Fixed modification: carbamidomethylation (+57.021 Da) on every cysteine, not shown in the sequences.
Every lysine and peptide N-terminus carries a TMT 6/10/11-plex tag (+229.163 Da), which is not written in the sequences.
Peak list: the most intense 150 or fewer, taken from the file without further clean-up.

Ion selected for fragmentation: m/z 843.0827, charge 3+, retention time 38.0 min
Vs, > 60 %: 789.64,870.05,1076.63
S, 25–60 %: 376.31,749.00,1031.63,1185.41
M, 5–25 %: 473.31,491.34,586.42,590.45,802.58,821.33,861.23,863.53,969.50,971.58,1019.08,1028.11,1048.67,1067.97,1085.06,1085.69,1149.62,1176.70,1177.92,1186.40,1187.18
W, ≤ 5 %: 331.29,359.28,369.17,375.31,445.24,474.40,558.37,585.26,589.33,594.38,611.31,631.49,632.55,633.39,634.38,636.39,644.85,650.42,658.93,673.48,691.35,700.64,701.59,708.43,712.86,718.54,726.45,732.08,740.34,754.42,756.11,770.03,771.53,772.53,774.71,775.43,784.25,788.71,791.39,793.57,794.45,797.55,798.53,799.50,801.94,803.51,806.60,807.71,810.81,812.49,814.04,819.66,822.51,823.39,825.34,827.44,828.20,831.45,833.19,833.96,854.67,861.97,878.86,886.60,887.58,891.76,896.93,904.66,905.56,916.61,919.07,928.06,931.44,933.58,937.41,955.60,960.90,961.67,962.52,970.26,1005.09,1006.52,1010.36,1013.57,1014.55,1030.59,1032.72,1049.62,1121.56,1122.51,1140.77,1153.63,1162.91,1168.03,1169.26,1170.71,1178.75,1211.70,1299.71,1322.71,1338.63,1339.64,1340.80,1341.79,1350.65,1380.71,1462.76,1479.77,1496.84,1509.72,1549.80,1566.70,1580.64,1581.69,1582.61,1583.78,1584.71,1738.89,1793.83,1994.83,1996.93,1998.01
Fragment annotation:
870.05: b13++
789.64: y5
1076.63: b17++
749.00: y11++
1031.63: b7 or y8-NH3
376.31: y1
969.50: b15++
1085.06: y17++
861.23: b13-H2O++
863.53: y13++
971.58: y15++
1067.97: b17-H2O++ or b17-NH3++
491.34: y2
802.58: b5
590.45: y3
586.42: b3
1048.67: y8
1028.11: y16++
905.56: b14++
1211.70: y9
658.93: b9++
812.49: b12++
961.67: y7
718.54: y4
1299.71: b9-NH3
673.48: b4
594.38: b8++
1738.89: b13
558.37: a3
916.61: b6
1340.80: y10
806.60: y12++
803.51: b5 isotope
331.29: a1
904.66: y6
962.52: y7 isotope
1341.79: y10 isotope
1049.62: y8 isotope
Suggested sequence: ENISENDREYSGDAQVDK
Certainty: 0.99
PTMs: only the fixed ones
Theoretical neutral mass: 2526.2240 Da
Protein: PHD finger protein 20 (PHF20, Q9BVI0)
Protein positions: 222-239

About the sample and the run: organism=Homo sapiens. Recorded for this sample: run type: fraction series; strain: Jurkat; material: cells; health: T-cell acute lymphoblastic leukemia cell line; time: 4 hours; tmt channels: vehicle (DMSO) x3, ALV1 1 µM, ALV2 1 µM; fraction: 21. Proteins were proteolysed with trypsin. The mass spectrometer used was Orbitrap Fusion Lumos, with CID as the fragmentation method. Fragments were measured at unit resolution, so match them within 0.5 m/z.